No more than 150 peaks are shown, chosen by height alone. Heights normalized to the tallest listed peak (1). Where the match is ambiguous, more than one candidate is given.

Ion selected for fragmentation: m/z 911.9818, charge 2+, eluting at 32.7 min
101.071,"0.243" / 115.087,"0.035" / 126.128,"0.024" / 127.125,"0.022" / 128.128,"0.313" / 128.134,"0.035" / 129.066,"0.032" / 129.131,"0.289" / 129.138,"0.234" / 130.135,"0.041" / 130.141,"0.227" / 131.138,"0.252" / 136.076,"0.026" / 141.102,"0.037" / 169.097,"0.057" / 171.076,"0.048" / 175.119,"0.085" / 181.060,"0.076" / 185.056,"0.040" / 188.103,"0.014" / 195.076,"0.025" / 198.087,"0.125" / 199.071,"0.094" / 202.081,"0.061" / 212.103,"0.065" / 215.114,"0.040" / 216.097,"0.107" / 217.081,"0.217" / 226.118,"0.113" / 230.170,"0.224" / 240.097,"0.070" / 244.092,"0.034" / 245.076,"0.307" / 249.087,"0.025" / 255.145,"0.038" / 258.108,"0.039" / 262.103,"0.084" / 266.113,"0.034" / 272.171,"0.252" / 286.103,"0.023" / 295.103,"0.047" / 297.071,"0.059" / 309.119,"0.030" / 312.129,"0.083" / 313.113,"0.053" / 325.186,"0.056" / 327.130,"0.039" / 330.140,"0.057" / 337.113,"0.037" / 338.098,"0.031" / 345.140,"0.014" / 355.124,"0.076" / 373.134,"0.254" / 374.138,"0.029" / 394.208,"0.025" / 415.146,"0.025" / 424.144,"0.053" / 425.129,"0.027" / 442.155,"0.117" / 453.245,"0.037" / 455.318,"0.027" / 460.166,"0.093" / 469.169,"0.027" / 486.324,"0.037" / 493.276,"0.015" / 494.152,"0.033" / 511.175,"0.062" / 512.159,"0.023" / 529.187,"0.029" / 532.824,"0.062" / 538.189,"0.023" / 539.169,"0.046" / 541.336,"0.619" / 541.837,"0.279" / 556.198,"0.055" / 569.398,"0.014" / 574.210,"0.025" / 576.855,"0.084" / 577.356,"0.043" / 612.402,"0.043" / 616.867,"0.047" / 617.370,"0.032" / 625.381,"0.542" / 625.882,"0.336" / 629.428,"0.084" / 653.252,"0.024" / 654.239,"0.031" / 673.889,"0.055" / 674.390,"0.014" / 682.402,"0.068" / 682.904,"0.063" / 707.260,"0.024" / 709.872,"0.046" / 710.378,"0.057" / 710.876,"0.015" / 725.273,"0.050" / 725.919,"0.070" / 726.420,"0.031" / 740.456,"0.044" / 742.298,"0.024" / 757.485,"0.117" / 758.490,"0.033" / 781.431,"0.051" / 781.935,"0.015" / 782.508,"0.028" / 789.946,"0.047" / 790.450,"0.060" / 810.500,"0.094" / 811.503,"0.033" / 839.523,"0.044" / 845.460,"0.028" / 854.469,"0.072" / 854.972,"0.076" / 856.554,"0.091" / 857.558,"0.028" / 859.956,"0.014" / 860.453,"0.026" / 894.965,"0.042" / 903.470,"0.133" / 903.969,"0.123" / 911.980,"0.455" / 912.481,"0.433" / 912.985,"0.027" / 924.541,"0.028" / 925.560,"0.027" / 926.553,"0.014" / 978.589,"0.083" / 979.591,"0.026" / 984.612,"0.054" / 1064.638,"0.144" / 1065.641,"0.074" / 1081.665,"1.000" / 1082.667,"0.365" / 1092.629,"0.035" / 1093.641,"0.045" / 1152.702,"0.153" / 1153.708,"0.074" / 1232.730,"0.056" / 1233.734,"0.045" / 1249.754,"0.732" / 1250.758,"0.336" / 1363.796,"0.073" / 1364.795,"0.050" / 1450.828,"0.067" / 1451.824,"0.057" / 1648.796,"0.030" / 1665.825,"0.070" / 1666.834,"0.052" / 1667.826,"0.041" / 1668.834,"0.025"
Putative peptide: DEQSNPAPQVQK[TMT6plex]PR
Match probability: 0.99
Alternatives: none close
Modified residues: a TMT 6/10/11-plex tag on K12; Calculated monoisotopic mass: 1821.9536 Da; Precursor mass error: -2.5 ppm; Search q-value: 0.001; Stretches of unproven order: none
Identified fragments: 101.071: imm(Q), 126.128: reporter, 127.125: reporter, 128.128: reporter, 128.134: reporter, 129.131: reporter, 129.138: reporter, 130.135: reporter, 130.141: reporter, 131.138: reporter, 141.102: internal PA-28, 169.097: internal PA, 175.119: y1, 188.103: internal QS-28, 198.087: internal QS-18, 202.081: internal SN, 212.103: internal NP, 216.097: internal QS, 217.081: a2, 226.118: internal PQ, 230.170: cleaved tag, 240.097: internal EQ-18, 245.076: b2, 255.145: y2-17, 258.108: internal EQ, 272.171: y2, 312.129: internal QSN-18, 325.186: internal PQV, 330.140: internal QSN, 345.140: a3, 355.124: b3-18, 373.134: b3, 374.138: b3 iso1, 394.208: internal PAPQ, 442.155: b4-18, 453.245: internal PQVQ, 455.318: internal K[TMT6plex]P, 460.166: b4, 486.324: internal QK[TMT6plex], 493.276: internal PAPQV, 532.824: y7-17^2+, 541.336: y7^2+, 541.837: y7^2+ iso1, 556.198: b5-18, 574.210: b5, 576.855: y8^2+, 577.356: y8^2+ iso1, 612.402: y3-17, 616.867: y9-17^2+, 617.370: y9-17^2+ iso1, 625.381: y9^2+, 625.882: y9^2+ iso1, 629.428: y3, 653.252: b6-18, 654.239: b6-17, 673.889: y10-17^2+, 674.390: y10-17^2+ iso1, 682.402: y10^2+, 682.904: y10^2+ iso1, 725.273: b7-17, 725.919: y11^2+, 726.420: y11^2+ iso1, 740.456: y4-17, 742.298: b7, 757.485: y4, 758.490: y4 iso1, 781.431: y12-17^2+, 781.935: y12-17^2+ iso1, 789.946: y12^2+, 790.450: y12^2+ iso1, 810.500: internal PQVQK[TMT6plex], 811.503: internal PQVQK[TMT6plex] iso1, 839.523: y5-17, 845.460: y13-18^2+, 854.469: y13^2+, 854.972: y13^2+ iso1, 856.554: y5, 857.558: y5 iso1, 903.470: precursor-17^2+, 903.969: precursor-17^2+ iso1, 911.980: precursor^2+, 912.481: precursor^2+ iso1, 912.985: precursor^2+ iso2, 984.612: y6, 1064.638: y7-17, 1065.641: y7-17 iso1, 1081.665: y7, 1082.667: y7 iso1, 1152.702: y8, 1153.708: y8 iso1, 1232.730: y9-17, 1233.734: y9-17 iso1, 1249.754: y9, 1250.758: y9 iso1, 1363.796: y10, 1364.795: y10 iso1, 1450.828: y11, 1451.824: y11 iso1

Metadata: Species of origin: Mus musculus. Conditions of this sample: material: CD4+ T cell blasts; extract: streptavidin affinity purification; mixed: p110δ-AviTag vs control pull-down, unstimulated vs TCR-stimulated. For digestion, trypsin was used. The instrument was Q Exactive Plus, and the fragmentation method was HCD.